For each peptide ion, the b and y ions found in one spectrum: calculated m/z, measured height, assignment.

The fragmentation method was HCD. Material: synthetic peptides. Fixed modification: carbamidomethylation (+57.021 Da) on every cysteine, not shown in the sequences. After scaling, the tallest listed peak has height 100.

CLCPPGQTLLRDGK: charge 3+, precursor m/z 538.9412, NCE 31
- 147.113:3 <y1>
- 204.134:8 <y2>
- 274.122:21 <b2>
- 319.161:1 <y3>
- 351.219:1 <y6++>
- 401.743:1 <y7++>
- 434.153:17 <b3>
- 475.262:2 <y4>
- 494.283:1 <y9++>
- 531.205:2 <b4>
- 542.809:26 <y10++>
- 588.346:6 <y5>
- 591.336:100 <y11++>
- 671.351:34 <y12++>
- 685.280:2 <b6>
- 701.430:5 <y6>
- 727.893:1 <y13++>
- 734.855:7 <b13++>
- 802.478:7 <y7>
- 813.338:1 <b7>
- 987.558:4 <y9>
- 1084.611:11 <y10>

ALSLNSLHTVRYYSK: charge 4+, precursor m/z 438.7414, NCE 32
- 147.113:30 <y1>
- 185.128:28 <b2>
- 199.108:5 <y3++>
- 234.145:6 <y2>
- 272.160:4 <b3>
- 456.574:7 <y11+++>
- 458.748:7 <y7++>
- 494.268:8 <y12+++>
- 523.279:6 <y13+++>
- 527.277:28 <y8++>
- 583.819:14 <y9++>
- 627.336:37 <y10++>
- 684.357:100 <y11++>
- 740.899:12 <y12++>
- 784.415:12 <y13++>
- 916.489:15 <y7>
- 1053.548:12 <y8>

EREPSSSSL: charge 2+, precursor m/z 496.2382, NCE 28
- 132.102:68 <y1>
- 219.134:100 <y2>
- 256.627:1 <b4++>
- 286.151:7 <b2>
- 300.143:3 <b5++>
- 306.166:10 <y3>
- 343.659:5 <b6++>
- 387.175:4 <b7++>
- 393.198:2 <y4>
- 415.194:16 <b3>
- 430.691:7 <b8++>
- 480.230:1 <y5>
- 512.246:4 <b4>
- 577.283:6 <y6>
- 599.278:31 <b5>
- 686.310:56 <b6>
- 706.325:1 <y7>
- 773.342:97 <b7>
- 860.374:87 <b8>
- 862.427:1 <y8>

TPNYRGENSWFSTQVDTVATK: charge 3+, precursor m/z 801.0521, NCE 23
- 147.113:12 <y1>
- 248.160:11 <y2>
- 319.198:14 <y3>
- 418.266:4 <y4>
- 431.237:8 <y8++>
- 466.715:4 <b8++>
- 481.761:8 <y9++>
- 510.231:13 <b9++>
- 519.314:9 <y5>
- 525.277:4 <y10++>
- 598.812:15 <y11++>
- 603.270:59 <b10++>
- 632.315:5 <b5>
- 634.341:38 <y6>
- 676.805:47 <b11++>
- 691.851:6 <y12++>
- 720.321:15 <b12++>
- 733.409:55 <y7>
- 770.844:8 <b13++>
- 818.379:5 <b7>
- 834.874:21 <b14++>
- 861.468:39 <y8>
- 884.408:11 <b15++>
- 932.422:9 <b8>
- 941.921:6 <b16++>
- 962.515:36 <y9>
- 1019.454:27 <b9>
- 1049.547:100 <y10>
- 1102.024:8 <y19++>
- 1196.616:49 <y11>
- 1205.533:27 <b10>
- 1352.602:13 <b11>
- 1439.634:6 <b12>

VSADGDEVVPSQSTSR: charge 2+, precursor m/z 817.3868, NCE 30
- 175.119:8 <y1>
- 187.108:5 <b2>
- 373.172:6 <b4>
- 450.231:3 <y4>
- 545.220:3 <b6>
- 674.263:8 <b7>
- 762.374:100 <y7>
- 773.331:6 <b8>
- 861.442:32 <y8>
- 872.400:8 <b9>
- 960.511:12 <y9>
- 1089.553:7 <y10>
- 1204.580:5 <y11>
- 1261.602:5 <y12>

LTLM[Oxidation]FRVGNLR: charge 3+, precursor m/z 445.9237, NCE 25
- 175.119:2 <y1>
- 215.139:11 <b2>
- 328.223:1 <b3>
- 357.722:1 <y6++>
- 389.718:1 <b6++>
- 402.246:1 <y3>
- 431.256:8 <y7++>
- 439.252:1 <b7++>
- 459.267:2 <y4>
- 475.258:1 <b4>
- 504.774:19 <y8++>
- 558.336:3 <y5>
- 561.316:99 <y9++>
- 611.840:100 <y10++>
- 778.428:1 <b6>
- 1048.561:1 <b9>

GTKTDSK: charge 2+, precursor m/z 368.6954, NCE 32
- 147.113:50 <y1>
- 159.076:10 <b2>
- 234.145:100 <y2>
- 287.171:4 <b3>
- 289.661:7 <y5++>
- 340.185:6 <y6++>
- 349.172:16 <y3>
- 388.219:5 <b4>
- 450.219:43 <y4>
- 503.246:14 <b5>
- 578.314:24 <y5>
- 590.278:5 <b6>

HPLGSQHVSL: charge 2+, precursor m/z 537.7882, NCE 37
- 110.071:100 <H immonium>
- 132.102:2 <y1>
- 219.134:8 <y2>
- 235.119:27 <b2>
- 310.661:6 <b6++>
- 348.203:1 <b3>
- 379.191:16 <b7++>
- 405.224:1 <b4>
- 428.725:1 <b8++>
- 455.261:4 <y4>
- 472.241:1 <b9++>
- 492.257:2 <b5>
- 620.315:49 <b6>
- 727.373:3 <y7>
- 757.374:7 <b7>
- 840.457:3 <y8>
- 937.510:3 <y9>

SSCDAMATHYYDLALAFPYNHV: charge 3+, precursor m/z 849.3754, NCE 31
- 175.071:6 <b2>
- 255.145:30 <y2>
- 315.156:11 <y5++>
- 369.188:19 <y3>
- 388.690:5 <y6++>
- 450.129:7 <b4>
- 521.166:8 <b5>
- 532.251:9 <y4>
- 629.304:100 <y5>
- 652.207:3 <b6>
- 701.756:21 <b12++>
- 723.244:2 <b7>
- 776.373:47 <y6>
- 793.816:12 <b14++>
- 824.291:2 <b8>
- 847.410:28 <y7>
- 960.494:16 <y8>
- 1013.480:3 <y17++>
- 1031.531:8 <y9>
- 1048.999:1 <y18++>
- 1106.512:2 <y19++>
- 1124.414:5 <b10>
- 1144.615:2 <y10>
- 1259.642:2 <y11>
- 1287.477:3 <b11>
- 1402.504:22 <b12>
- 1422.705:4 <y12>
- 1515.588:5 <b13>
- 1585.769:1 <y13>
- 1586.625:15 <b14>

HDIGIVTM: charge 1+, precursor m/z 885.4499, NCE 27
- 251.106:3 <y2>
- 253.093:45 <b2>
- 350.174:3 <y3>
- 366.177:37 <b3>
- 423.199:40 <b4>
- 536.283:100 <b5>
- 633.364:9 <y6>
- 635.351:93 <b6>
- 736.399:29 <b7>
- 748.391:2 <y7>

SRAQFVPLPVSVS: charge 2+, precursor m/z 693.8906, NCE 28
- 106.050:1 <y1>
- 205.118:11 <y2>
- 244.140:1 <b2>
- 292.150:9 <y3>
- 315.178:1 <b3>
- 345.190:3 <b6++>
- 391.219:1 <y4>
- 393.716:14 <b7++>
- 443.236:2 <b4>
- 450.259:11 <b8++>
- 488.271:38 <y5>
- 498.785:30 <b9++>
- 548.319:9 <b10++>
- 590.305:6 <b5>
- 591.835:11 <b11++>
- 601.356:1 <y6>
- 641.369:2 <b12++>
- 689.373:55 <b6>
- 698.408:17 <y7>
- 786.426:2 <b7>
- 797.477:2 <y8>
- 899.510:100 <b8>
- 1095.631:24 <b10>
- 1182.663:13 <b11>

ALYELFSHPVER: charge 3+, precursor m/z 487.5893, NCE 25
- 175.119:2 <y1>
- 185.128:15 <b2>
- 250.645:1 <y4++>
- 304.162:1 <y2>
- 319.174:2 <y5++>
- 348.192:2 <b3>
- 362.690:3 <y6++>
- 403.230:1 <y3>
- 436.225:10 <y7++>
- 477.234:1 <b4>
- 492.767:28 <y8++>
- 500.283:14 <y4>
- 557.288:25 <y9++>
- 590.318:1 <b5>
- 637.342:5 <y5>
- 638.820:100 <y10++>
- 695.362:4 <y11++>
- 724.374:10 <y6>
- 871.442:8 <y7>
- 984.526:4 <y8>
- 1113.569:1 <y9>

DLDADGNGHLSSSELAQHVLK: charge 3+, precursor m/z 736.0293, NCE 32
- 147.113:17 <y1>
- 229.118:100 <b2>
- 260.197:16 <y2>
- 344.145:69 <b3>
- 348.214:2 <y6++>
- 359.265:11 <y3>
- 404.756:4 <y7++>
- 415.182:8 <b4>
- 496.324:27 <y4>
- 512.793:3 <y9++>
- 530.209:4 <b5>
- 599.825:2 <y11++>
- 624.383:14 <y5>
- 656.367:5 <y12++>
- 695.420:29 <y6>
- 724.896:14 <y13++>
- 753.407:11 <y14++>
- 808.504:18 <y7>
- 838.939:47 <y16++>
- 895.354:3 <b9>
- 896.453:46 <y17++>
- 931.971:49 <y18++>
- 937.547:8 <y8>
- 989.485:91 <y19++>
- 1024.579:9 <y9>
- 1111.611:14 <y10>
- 1198.643:35 <y11>
- 1311.727:22 <y12>

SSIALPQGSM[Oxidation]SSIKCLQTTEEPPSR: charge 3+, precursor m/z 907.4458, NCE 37
- 175.071:7 <b2>
- 175.119:10 <y1>
- 262.151:2 <y2>
- 288.155:48 <b3>
- 359.193:43 <b4>
- 456.257:100 <y4>
- 472.277:2 <b5>
- 585.299:14 <y5>
- 714.342:8 <y6>
- 723.356:4 <y12++>
- 815.389:13 <y7>
- 916.437:20 <y8>
- 1044.496:17 <y9>
- 1068.519:3 <b20++>
- 1075.509:3 <b11>
- 1076.504:2 <y19++>
- 1125.031:3 <y20++>
- 1157.580:10 <y10>
- 1317.610:22 <y11>
- 1445.705:17 <y12>
- 1645.821:3 <y14>
- 1732.853:2 <y15>